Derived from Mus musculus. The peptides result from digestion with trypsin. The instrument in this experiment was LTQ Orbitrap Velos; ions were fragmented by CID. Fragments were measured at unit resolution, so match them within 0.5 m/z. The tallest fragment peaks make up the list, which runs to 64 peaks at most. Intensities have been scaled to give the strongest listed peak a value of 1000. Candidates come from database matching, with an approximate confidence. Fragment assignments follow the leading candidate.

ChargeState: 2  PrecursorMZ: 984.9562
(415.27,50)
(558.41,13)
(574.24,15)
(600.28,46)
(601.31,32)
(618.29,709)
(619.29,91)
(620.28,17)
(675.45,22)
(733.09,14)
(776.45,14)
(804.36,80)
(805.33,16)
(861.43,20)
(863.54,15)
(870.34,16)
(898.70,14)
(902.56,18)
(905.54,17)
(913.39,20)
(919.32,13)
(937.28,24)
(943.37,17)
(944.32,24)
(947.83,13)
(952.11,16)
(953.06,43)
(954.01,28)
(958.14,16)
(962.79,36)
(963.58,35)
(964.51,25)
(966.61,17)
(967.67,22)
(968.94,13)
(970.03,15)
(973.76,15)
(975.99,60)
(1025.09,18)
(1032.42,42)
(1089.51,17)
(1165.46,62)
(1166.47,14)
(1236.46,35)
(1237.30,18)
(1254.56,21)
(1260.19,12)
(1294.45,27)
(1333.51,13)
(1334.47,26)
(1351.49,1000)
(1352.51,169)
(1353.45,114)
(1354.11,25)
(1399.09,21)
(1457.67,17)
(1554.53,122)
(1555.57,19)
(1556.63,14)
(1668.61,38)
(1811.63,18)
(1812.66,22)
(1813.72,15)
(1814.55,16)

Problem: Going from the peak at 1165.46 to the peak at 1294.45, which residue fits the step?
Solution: The difference is 128.99, which corresponds to glutamate (E), residue mass 129.04.

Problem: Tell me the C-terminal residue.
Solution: R (arginine).

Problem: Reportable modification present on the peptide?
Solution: Yes, report a TMT 6/10/11-plex tag on the N-terminus and N-ethylmaleimide on C6.

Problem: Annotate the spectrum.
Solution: b2+ = 415.27, y6-H2O+ = 600.28, y6+ = 618.29, y6+ 13C = 619.29, b4+ = 675.45, b5+ = 804.36, b5+ 13C = 805.33, y9+ = 937.28, prec-H2O++ = 975.99, b6+ = 1032.42, y10+ = 1165.46, y10+ 13C = 1166.47, b8+ = 1236.46, b8+ 13C = 1237.30, y11+ = 1294.45, b9-H2O+ = 1333.51, b9-NH3+ = 1334.47, b9+ = 1351.49, b9+ 13C = 1352.51, y13+ = 1554.53, y13+ 13C = 1555.57, y14+ = 1668.61

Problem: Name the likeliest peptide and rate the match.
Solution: [TMT6plex]-ANPYEC[Nethylmaleimide]GFDPTSSAR
Reliability: 99%